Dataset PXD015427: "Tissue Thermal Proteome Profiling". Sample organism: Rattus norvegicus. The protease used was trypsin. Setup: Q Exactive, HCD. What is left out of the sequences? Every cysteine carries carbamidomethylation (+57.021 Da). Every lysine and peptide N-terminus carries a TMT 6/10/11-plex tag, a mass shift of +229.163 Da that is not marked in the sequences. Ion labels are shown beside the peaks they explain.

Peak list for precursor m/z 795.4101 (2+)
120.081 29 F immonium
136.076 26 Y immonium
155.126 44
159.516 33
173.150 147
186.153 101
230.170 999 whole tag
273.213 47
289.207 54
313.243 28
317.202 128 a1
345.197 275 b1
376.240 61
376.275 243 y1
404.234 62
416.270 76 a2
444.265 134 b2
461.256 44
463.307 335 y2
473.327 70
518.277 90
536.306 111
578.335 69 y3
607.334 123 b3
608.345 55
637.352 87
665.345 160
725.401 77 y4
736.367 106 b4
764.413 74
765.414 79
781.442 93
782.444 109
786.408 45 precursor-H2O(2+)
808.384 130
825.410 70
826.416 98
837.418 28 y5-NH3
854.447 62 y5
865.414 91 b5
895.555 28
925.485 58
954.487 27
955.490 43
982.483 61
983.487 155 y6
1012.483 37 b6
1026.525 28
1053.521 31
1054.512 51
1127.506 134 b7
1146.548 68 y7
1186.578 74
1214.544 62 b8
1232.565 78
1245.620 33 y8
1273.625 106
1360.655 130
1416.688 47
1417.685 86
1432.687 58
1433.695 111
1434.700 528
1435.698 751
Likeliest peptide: DVYEEFDSK, 99%
PTMs: only the fixed ones
Theoretical neutral mass: 1588.8026 Da
Precursor error: +1.9 ppm
Matched intensity: 45%
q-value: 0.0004
Precursor neutral mass: 1588.806 Da